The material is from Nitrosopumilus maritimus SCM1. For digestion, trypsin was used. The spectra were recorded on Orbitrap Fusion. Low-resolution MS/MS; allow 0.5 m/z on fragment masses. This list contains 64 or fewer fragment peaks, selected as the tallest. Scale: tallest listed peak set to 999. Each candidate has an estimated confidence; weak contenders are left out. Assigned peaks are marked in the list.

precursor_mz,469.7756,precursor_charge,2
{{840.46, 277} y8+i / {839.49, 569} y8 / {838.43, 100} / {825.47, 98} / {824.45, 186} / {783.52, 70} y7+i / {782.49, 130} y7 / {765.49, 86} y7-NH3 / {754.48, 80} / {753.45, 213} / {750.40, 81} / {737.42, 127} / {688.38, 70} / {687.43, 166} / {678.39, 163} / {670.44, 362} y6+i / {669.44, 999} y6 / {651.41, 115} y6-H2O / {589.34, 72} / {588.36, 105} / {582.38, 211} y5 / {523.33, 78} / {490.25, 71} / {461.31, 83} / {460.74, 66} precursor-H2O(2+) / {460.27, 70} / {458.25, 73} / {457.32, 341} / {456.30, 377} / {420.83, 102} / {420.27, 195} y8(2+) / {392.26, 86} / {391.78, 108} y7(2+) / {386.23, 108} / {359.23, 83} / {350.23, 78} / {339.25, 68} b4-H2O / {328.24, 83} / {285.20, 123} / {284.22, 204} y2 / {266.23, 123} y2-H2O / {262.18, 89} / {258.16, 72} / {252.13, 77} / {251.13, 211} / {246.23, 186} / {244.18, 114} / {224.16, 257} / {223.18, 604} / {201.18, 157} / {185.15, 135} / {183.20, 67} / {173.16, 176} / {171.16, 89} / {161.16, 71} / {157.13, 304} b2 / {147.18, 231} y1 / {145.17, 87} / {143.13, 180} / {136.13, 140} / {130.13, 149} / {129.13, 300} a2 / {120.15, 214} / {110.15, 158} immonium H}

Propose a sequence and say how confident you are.
VGISINAHK (99%)

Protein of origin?
Uncharacterized protein (Nmar_0571, A9A254), residues 59 to 67.

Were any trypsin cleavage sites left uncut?
There are none.

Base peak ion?
At m/z 669.44: y6, corresponding to the last 6 residues (SINAHK), charge 1+.